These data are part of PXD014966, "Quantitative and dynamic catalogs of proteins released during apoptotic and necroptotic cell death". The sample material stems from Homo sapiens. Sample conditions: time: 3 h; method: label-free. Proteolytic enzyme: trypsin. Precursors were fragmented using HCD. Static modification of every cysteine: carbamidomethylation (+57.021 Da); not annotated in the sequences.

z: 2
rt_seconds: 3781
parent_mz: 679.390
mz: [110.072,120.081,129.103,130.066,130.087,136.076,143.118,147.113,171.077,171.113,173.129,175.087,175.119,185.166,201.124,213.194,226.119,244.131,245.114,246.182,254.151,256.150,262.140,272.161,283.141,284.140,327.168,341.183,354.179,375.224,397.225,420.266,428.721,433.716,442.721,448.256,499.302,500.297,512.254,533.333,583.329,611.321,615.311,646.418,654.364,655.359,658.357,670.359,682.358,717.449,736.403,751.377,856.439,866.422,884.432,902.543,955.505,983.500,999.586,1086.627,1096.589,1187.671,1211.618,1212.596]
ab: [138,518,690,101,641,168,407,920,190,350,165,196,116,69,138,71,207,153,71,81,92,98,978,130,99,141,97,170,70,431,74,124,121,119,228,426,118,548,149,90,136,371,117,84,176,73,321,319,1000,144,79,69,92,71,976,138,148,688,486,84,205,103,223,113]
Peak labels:
| m/z | ion |
|---|---|
| 147.11 | y1 +K |
| 246.18 | y2 +V |
| 533.33 | y5 +STV |
| 646.42 | y6 +L |
| 717.45 | y7 +A |
| 902.54 | y9 +GQ |
| 999.59 | y10 +P |
| 500.30 | y10^2 |
| 1086.63 | y11 +S |
| 1187.67 | y12 +T |
| 171.11 | b2 +AV |
| 272.16 | b3 +T |
| 129.10 | y1-H2O |
| 130.09 | y1-NH3 |
| 254.15 | b3-H2O |
| 341.18 | b4-H2O |
| 143.12 | a2 |
| 283.14 | internal PGQ |
| 354.18 | internal PGQA |
First choice: AVTSPGQALSTVVK (0.99)
Elemental formula: C59H104N16O20
Theoretical neutral mass: 1356.7613 Da
Protein: ATPase family AAA domain-containing protein 2 (ATAD2, Q6PL18)
Protein positions: 693-706
Observed mass: 1356.765 Da
Residues whose order the peaks leave open: A1-V2, G6-Q7, S10-V12